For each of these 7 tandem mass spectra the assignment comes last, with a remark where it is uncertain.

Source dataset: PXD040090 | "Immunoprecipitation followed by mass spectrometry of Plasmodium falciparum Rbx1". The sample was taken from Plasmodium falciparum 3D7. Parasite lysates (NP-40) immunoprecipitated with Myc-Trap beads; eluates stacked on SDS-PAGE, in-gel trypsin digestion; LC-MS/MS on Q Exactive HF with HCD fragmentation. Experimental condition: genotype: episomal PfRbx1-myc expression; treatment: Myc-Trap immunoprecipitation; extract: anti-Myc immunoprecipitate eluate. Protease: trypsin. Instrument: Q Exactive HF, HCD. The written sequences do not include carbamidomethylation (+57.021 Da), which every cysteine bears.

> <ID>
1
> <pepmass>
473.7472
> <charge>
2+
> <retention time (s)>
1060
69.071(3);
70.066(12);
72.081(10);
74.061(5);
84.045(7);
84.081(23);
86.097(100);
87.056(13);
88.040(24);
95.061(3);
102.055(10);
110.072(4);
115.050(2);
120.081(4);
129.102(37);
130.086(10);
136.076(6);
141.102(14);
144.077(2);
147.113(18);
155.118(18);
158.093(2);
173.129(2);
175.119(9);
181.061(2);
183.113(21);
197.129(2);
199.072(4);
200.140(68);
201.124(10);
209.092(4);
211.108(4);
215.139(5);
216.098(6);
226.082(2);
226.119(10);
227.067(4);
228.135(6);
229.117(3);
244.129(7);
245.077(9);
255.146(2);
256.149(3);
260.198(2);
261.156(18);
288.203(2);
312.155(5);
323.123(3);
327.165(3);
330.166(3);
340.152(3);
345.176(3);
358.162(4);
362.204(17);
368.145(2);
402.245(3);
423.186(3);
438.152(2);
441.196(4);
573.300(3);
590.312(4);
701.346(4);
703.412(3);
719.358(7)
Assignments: y1 147.113, y2 261.156, y3 362.204, y5 590.312, y6 719.358, b2 228.135, y1-H2O 129.102, y1-NH3 130.086, y2-NH3 244.129, y3-NH3 345.176, y6-H2O 701.346, b2-NH3 211.108, b3-NH3 340.152, a1 87.056, a2 200.140, internal IT-H2O 197.129, internal DI-CO 201.124, internal IT 215.139, internal TN 216.098, internal ED-H2O 227.067, internal DI 229.117, internal ED 245.077, internal DIT-H2O 312.155, internal DIT 330.166, internal IED 358.162, T immonium 74.061, E-H2O immonium 84.045, K-NH3 immonium 84.081, L/I immonium 86.097, D immonium 88.040, E immonium 102.055
First choice: NIEDITNK
Conf.: highly likely, 85%
PTMs: none | Molecular formula: C39H67N11O16 | Backbone bonds with an ion: 5 of 7 | Observed mass: 945.480 Da | Residues whose order the peaks leave open: N1-I2, D4-I5

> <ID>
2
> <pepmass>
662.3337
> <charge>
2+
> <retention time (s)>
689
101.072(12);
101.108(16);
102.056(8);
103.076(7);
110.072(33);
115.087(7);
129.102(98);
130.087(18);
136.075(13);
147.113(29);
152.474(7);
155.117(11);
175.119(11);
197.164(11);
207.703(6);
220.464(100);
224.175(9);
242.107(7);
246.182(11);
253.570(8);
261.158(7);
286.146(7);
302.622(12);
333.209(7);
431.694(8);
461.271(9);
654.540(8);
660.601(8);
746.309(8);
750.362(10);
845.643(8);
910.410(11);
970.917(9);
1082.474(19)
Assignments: y1 147.113, y2 246.182, y4 461.271, y7 750.362, y10 1082.474, y1-H2O 129.102, y1-NH3 130.087, b2-H2O 224.175, a1 101.108
First choice: KLATCSSDNTVK
Conf.: almost certain, 98%
PTMs: only the fixed ones | Molecular formula: C53H94N16O21S | Backbone bonds with an ion: 5 of 11 | Observed mass: 1322.653 Da | Residues whose order the peaks leave open: K1-L2, A3-C5, S6-D8, N9-T10

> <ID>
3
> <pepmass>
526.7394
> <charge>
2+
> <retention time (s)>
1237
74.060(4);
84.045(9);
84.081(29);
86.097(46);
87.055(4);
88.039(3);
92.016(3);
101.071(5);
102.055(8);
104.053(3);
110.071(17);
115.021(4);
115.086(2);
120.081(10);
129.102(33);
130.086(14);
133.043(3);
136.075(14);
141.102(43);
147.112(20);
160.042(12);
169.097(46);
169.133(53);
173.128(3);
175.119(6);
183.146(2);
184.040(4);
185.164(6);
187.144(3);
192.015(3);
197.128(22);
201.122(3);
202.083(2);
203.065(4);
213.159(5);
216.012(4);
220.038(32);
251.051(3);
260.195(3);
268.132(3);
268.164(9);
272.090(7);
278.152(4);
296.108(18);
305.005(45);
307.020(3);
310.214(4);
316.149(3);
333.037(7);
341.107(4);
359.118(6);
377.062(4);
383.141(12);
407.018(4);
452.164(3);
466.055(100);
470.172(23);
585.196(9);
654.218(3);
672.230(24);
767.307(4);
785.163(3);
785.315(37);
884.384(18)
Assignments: no ion series assigned
First choice: no confident match
Observed mass: 1051.464 Da

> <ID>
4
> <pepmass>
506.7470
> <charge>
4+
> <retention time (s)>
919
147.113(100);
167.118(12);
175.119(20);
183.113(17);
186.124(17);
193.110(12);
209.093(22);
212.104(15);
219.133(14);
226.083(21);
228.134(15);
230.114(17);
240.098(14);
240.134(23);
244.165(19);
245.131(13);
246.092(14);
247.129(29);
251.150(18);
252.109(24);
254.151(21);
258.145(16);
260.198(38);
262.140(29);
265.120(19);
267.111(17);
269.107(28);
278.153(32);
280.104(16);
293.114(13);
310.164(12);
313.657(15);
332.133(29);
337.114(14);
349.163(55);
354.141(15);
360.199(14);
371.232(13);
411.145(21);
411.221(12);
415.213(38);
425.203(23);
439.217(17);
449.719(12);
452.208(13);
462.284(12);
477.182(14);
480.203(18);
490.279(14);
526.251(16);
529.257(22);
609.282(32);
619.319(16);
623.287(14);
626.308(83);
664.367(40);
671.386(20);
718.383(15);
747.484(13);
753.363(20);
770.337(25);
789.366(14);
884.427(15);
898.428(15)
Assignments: y1 147.113, y2 278.153, y3 415.213, y4 529.257, y5 626.308, y5²⁺ 313.657, y6 789.366, b2 258.145, b3 371.232, y5-NH3 609.282, b2-H2O 240.134, b4-H2O 490.279, b5-H2O 619.319, b5-H2O²⁺ 310.164, b6-H2O 718.383, internal PNH 349.163, internal PNHM 480.203
First choice: EKLHEVQQNEYPNHMK
Conf.: almost certain, 98%
PTMs: none | Molecular formula: C87H134N26O28S | Backbone bonds with an ion: 8 of 15 | Observed mass: 2022.959 Da | Residues whose order the peaks leave open: E1-K2, H4-E10

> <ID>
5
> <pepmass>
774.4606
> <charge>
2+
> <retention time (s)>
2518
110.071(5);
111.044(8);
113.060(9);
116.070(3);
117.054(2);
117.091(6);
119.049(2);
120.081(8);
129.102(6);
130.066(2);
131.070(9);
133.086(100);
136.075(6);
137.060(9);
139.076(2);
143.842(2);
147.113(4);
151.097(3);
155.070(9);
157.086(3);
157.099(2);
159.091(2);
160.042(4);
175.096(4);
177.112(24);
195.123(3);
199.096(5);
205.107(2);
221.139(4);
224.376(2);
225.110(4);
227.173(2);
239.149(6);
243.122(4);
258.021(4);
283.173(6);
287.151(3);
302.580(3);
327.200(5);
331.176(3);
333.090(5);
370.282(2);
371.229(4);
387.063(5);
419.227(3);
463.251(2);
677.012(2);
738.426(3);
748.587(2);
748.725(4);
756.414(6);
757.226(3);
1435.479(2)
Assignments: no ion series assigned
First choice: no peptide assigned
Observed mass: 1546.907 Da

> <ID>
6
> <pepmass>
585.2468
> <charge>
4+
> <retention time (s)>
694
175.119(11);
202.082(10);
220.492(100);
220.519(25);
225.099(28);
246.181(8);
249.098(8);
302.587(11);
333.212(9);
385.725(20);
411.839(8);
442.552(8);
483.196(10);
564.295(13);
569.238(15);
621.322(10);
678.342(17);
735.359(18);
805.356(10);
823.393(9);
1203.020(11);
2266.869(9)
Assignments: no ion series assigned
First choice: no peptide assigned
Observed mass: 2336.958 Da

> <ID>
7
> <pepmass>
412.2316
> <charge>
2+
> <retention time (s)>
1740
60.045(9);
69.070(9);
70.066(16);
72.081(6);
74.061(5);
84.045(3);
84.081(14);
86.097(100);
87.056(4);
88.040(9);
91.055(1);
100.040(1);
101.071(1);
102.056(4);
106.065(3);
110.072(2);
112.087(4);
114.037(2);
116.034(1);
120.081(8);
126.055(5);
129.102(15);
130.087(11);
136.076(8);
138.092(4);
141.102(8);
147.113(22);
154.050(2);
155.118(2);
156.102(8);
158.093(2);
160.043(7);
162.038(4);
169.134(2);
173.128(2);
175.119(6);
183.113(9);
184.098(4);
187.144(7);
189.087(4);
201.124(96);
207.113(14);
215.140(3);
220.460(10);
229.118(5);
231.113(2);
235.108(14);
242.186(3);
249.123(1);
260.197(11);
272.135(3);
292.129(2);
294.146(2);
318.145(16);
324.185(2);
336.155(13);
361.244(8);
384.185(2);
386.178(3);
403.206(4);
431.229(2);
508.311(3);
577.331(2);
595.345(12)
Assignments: y1 147.113, y2 260.197, y3 361.244, y4 508.311, y5 595.345, b2 229.118, y1-H2O 129.102, y1-NH3 130.087, y2-H2O 242.186, y5-H2O 577.331, a1 88.040, a2 201.124, internal TL-CO 187.144, internal SF-CO 207.113, internal TL 215.140, internal FT-H2O 231.113, internal SF 235.108, internal FT 249.123, internal SFT-H2O 318.145, internal SFT 336.155, S immonium 60.045, T immonium 74.061, K-NH3 immonium 84.081, L/I immonium 86.097, F immonium 120.081
First choice: DLSFTLK
Conf.: more likely than not, 80%
Observed mass: 822.449 Da